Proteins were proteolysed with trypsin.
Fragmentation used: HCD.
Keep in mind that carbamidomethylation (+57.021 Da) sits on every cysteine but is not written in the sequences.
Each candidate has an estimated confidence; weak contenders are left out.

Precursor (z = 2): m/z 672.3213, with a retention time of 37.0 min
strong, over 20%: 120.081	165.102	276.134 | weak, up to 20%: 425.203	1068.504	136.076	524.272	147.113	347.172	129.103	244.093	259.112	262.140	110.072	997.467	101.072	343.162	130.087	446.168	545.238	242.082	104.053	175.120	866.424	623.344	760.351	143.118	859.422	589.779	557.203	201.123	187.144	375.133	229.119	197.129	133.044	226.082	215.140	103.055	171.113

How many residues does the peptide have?
11 residues in total.

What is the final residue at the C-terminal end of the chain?
Residue: lysine (K).

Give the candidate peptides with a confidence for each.
FQAMNEVVYDK (prob. 99%)

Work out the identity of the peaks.
immonium F at 120.081; b2 at 276.134; y3 at 425.203; y9 at 1068.504; immonium Y at 136.076; y4 at 524.272; y1 at 147.113; b3 at 347.172; y1-H2O at 129.103; int(NE) at 244.093; y2 at 262.140; y8 at 997.467; immonium Q at 101.072; int(NEV) at 343.162; y1-NH3 at 130.087; int(AMNE) at 446.168; immonium M at 104.053; y7 at 866.424; y5 at 623.344; y10-H2O^2 at 589.779; int(EV-CO) at 201.123; int(MNE) at 375.133; int(EV) at 229.119; int(NE-H2O) at 226.082

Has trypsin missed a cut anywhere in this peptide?
Missed cleavages: none.

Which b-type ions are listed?
b2 and b3.